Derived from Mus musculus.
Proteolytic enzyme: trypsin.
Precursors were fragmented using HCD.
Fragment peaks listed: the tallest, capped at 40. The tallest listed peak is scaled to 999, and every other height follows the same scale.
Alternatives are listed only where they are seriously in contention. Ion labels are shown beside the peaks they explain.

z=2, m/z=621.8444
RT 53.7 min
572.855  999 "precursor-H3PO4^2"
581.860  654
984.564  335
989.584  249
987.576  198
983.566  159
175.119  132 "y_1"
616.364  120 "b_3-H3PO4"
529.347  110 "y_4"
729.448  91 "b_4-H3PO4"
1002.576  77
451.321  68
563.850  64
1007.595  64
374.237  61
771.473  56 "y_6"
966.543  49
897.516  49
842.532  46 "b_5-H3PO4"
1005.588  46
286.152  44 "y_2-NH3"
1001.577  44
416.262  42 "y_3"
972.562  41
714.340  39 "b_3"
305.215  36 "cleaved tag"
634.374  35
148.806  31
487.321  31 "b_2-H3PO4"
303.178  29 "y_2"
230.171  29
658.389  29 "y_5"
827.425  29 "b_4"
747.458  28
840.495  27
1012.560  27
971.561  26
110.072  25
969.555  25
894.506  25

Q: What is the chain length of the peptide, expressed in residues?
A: The peptide has 7 residues.

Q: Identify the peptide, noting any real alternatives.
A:
1. (+304.21)-S(+79.97)LEILQR, near certain

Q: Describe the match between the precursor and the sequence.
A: The error is +3.0 ppm relative to the theoretical m/z of 621.8425.

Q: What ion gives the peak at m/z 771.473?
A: The annotation at m/z 771.473 is y_6, which stands for the last 6 residues (LEILQR), charge 1+.

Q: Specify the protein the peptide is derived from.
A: Unconventional myosin-IXa (Myo9a, Q8C170), residues 755 to 761.

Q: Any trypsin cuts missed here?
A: It has none.